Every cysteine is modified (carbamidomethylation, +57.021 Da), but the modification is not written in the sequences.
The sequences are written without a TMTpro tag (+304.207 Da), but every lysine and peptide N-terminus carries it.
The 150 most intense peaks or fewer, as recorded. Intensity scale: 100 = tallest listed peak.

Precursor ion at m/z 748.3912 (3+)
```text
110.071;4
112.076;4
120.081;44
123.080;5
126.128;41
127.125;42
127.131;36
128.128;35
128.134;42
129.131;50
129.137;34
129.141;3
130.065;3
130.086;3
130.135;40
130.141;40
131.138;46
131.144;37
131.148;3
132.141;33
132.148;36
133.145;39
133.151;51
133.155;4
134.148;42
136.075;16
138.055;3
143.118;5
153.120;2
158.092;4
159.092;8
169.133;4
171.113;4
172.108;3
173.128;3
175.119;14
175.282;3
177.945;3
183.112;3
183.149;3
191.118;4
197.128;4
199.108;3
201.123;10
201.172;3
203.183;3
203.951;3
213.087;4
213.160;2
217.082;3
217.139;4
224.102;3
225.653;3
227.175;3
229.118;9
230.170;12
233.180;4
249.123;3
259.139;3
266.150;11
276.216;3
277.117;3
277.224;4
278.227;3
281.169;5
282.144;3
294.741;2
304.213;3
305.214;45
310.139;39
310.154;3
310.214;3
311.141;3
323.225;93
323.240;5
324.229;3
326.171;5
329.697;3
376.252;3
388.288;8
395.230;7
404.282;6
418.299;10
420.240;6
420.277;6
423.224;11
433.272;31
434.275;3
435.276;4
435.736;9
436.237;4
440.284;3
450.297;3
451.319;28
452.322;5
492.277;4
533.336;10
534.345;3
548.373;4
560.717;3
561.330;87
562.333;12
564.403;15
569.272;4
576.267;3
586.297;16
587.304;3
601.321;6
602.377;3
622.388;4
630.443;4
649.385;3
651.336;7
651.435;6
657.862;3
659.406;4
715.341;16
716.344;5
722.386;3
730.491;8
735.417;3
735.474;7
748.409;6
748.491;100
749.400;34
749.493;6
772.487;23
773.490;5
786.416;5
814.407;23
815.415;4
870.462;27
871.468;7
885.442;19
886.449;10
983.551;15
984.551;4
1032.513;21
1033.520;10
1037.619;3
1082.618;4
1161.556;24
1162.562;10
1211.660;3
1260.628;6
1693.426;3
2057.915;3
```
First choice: QQPPDLVEFAVEYFTR (almost certain, 99%)
PTMs: only the fixed ones
Precursor error: -3.4 ppm
Share of listed intensity explained: 65%
Cleavages seen: 11 of 15
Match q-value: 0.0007
Neutral mass: 2242.152 Da
Stretches of unproven order: P3-D5, Y13-T15
Assignments: {"561.33": "b2+", "133.15": "reporter ion", "129.13": "reporter ion", "131.14": "reporter ion", "305.21": "whole tag", "120.08": "imm F", "128.13": "reporter ion", "134.15": "reporter ion", "127.13": "reporter ion", "126.13": "reporter ion", "130.14": "reporter ion", "130.14": "reporter ion", "310.14": "internal PPD", "133.15": "reporter ion", "131.14": "reporter ion", "127.13": "reporter ion", "132.15": "reporter ion", "128.13": "reporter ion", "129.14": "reporter ion", "132.14": "reporter ion", "433.27": "b1+", "870.46": "b5+", "1161.56": "y9+", "814.41": "y6+", "1032.51": "y8+", "885.44": "y7+", "715.34": "y5+", "586.30": "y4+", "136.08": "imm Y", "983.55": "b6+", "175.12": "y1+", "562.33": "b2+ 13C", "423.22": "internal PPDL", "533.34": "a2+", "886.45": "y7+ 13C", "1033.52": "y8+ 13C", "1162.56": "y9+ 13C", "871.47": "b5+ 13C", "651.34": "internal PPDLVE", "1260.63": "y10+", "716.34": "y5+ 13C", "326.17": "internal PDL", "569.27": "y4-NH3+", "158.09": "y1-NH3+", "984.55": "b6+ 13C", "133.16": "reporter ion", "815.42": "y6+ 13C", "1082.62": "b7+", "131.15": "reporter ion", "434.28": "b1+ 13C", "1211.66": "b8+", "259.14": "y2-NH3+", "534.35": "a2+ 13C", "129.14": "reporter ion", "587.30": "y4+ 13C", "311.14": "internal PPD 13C"}

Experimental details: Derived from Homo sapiens. The digest was prepared with trypsin. Data were collected with HCD fragmentation on Orbitrap Exploris 480.